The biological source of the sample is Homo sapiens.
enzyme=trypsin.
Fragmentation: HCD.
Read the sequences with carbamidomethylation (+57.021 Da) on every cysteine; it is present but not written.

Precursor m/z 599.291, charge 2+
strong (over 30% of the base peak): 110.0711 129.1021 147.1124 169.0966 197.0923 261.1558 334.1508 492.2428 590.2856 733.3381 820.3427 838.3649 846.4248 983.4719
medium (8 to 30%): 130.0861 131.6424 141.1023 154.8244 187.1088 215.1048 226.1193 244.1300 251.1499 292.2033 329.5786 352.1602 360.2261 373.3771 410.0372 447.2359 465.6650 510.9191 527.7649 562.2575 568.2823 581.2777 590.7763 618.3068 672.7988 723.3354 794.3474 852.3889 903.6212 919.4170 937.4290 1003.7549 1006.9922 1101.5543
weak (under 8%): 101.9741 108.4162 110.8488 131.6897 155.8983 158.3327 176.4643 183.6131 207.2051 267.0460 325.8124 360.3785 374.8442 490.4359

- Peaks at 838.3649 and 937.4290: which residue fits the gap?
  Gap: 99.0641 | Match: valine (V) | Residue mass: 99.0684

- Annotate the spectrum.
  immonium H = 110.0711, y1-H2O = 129.1021, y1-NH3 = 130.0861, y1 = 147.1124, a2 = 187.1088, b2-H2O = 197.0923, b2 = 215.1048, y2-NH3 = 244.1300, internal HL = 251.1499, y2 = 261.1558, b3-H2O = 334.1508, b3 = 352.1602, y3 = 360.2261, b4-H2O = 447.2359, y8 2+ = 492.2428, y9 2+ = 527.7649, b5-H2O = 562.2575, parent-H2O 2+ = 590.2856, parent-NH3 2+ = 590.7763, y5 = 618.3068, y6 = 733.3381, b7-H2O = 820.3427, b7 = 838.3649, y7 = 846.4248, b8-H2O = 919.4170, b8 = 937.4290, y8 = 983.4719

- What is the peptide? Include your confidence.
  (ac)-TAHLDEEVNK
Assignment confidence: secure, 99%